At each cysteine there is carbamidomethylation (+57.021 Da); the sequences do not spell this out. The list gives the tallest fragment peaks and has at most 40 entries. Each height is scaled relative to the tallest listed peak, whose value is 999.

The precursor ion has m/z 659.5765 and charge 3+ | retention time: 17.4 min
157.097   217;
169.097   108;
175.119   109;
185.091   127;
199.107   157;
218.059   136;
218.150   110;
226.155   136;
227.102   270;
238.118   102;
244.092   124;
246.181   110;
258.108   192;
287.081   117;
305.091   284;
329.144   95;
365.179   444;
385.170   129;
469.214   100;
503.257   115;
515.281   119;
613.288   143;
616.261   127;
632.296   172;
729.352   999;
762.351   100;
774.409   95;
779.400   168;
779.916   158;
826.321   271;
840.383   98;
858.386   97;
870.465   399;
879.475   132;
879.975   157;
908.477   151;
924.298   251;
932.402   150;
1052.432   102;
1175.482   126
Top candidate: KAEDS[+79.9663]DS[+79.9663]EPEPEDNVR
Certainty: 90%
Modified residues: phosphorylation on S5 and phosphorylation on S7
Chemical formula: C72H115N21O40P2
Calculated mass: 1975.7085 Da
Precursor error: -0.4 ppm
Explained intensity: 33%
Measured neutral mass: 1975.708 Da
Order not shown by the fragments: K1-P9, D13-V15
Interpreted peaks:
m/z 175.119: y1
m/z 329.144: internal DNV
m/z 365.179: y6^2+
m/z 503.257: y4
m/z 632.296: y5
m/z 729.352: y6
m/z 840.383: y7-18
m/z 858.386: y7
m/z 924.298: b8-98

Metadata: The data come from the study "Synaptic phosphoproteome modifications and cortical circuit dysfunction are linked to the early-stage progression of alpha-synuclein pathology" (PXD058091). The biological material was derived from Mus musculus. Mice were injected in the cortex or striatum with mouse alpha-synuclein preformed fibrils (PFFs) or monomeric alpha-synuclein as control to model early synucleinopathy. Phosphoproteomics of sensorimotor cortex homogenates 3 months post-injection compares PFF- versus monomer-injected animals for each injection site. Sample details: strain: C57; material: sensorimotor cortex homogenate; treatment: alpha-synuclein preformed fibrils; time: 3 months post-injection; extract: phosphopeptide enrichment (PolyMAC). Proteolysis was carried out with trypsin. Data were collected with HCD fragmentation on Orbitrap Fusion Lumos.